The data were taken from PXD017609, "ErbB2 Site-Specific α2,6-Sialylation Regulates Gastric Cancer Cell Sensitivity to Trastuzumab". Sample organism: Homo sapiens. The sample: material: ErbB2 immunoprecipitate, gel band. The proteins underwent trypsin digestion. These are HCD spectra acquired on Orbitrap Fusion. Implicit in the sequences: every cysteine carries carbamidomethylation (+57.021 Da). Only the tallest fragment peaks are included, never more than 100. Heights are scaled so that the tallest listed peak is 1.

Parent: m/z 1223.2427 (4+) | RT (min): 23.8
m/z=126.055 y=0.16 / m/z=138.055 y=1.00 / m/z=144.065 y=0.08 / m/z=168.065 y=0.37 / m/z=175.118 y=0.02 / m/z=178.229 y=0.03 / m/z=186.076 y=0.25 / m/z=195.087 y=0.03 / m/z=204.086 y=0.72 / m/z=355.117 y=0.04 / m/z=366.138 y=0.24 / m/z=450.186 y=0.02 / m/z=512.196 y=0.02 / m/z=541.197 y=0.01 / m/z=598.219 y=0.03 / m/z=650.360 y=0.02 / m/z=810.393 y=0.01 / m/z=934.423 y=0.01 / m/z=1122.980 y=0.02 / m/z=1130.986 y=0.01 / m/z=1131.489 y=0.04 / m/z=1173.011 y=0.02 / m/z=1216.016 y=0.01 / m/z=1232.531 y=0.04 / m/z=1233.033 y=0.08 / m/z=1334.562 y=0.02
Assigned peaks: {"175.118": "y1", "650.360": "y5", "810.393": "y6", "195.087": "b2", "355.117": "b3", "541.197": "b4", "598.219": "b5", "138.055": "HexNAc fragment", "144.065": "HexNAc fragment", "168.065": "HexNAc-2H2O", "186.076": "HexNAc-H2O", "204.086": "HexNAc", "366.138": "HexHexNAc", "512.196": "HexHexNAcFuc", "1130.986": "Y0++", "1232.531": "Y1++", "1233.033": "Y1++ 13C"}
Candidate: GHCWGPGPTQCVNCSQFLR, glycosylated (about 2629 Da of glycan, composition uncertain), good, 90%